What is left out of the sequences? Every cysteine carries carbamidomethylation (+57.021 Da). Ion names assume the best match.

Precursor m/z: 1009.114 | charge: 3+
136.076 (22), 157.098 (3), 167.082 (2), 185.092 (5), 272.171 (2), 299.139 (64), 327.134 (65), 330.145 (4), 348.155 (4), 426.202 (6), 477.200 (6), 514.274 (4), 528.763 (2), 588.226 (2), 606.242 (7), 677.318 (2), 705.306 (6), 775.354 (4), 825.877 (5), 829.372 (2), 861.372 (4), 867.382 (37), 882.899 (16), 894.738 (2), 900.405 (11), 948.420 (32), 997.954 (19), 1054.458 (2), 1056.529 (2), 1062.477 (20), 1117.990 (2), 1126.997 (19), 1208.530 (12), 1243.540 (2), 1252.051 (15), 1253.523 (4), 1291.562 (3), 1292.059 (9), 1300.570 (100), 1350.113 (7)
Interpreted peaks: 1300.570: y22 2+ | 327.134: b2 | 299.139: a2 | 867.382: y22 3+ | 948.420: y16 2+ | 136.076: immonium Y | 1062.477: y18 2+ | 997.954: y17 2+ | 1126.997: y19 2+ | 882.899: y15 2+ | 1252.051: y21 2+ | 1208.530: y20 2+ | 900.405: y23 3+ | 1292.059: y22-NH3 2+ | 606.242: internal PSYEE | 1350.113: y23 2+ | 426.202: b3 | 477.200: internal PSYE | 705.306: internal PSYEEV | 825.877: y14 2+ | 185.092: internal PS | 775.354: y13 2+ | 348.155: internal PSY | 330.145: internal PSY-H2O | 514.274: y4 | 1291.562: y22-H2O 2+ | 157.098: internal PS-CO | 1117.990: y19-H2O 2+ | 272.171: y2 | 528.763: y9 2+ | 1243.540: b10-H2O | 167.082: internal PS-H2O | 1056.529: y9
Peptide matches:
* YYVPSYEEVMNTNYSEARGEEQNPR, 99%
Modifications: none; Share of listed intensity explained: 97%; Backbone bonds with an ion: 14 of 24; Protein: Transmembrane protein 51 (TMEM51, Q9NW97); Taxon: Homo sapiens; Measured neutral mass: 3024.320 Da; Residues whose order the peaks leave open: N13-E16, A17-E21, Q22-N23, P24-R25

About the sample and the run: The origin of the sample is Homo sapiens. Digest: trypsin. The spectra were recorded with HCD fragmentation.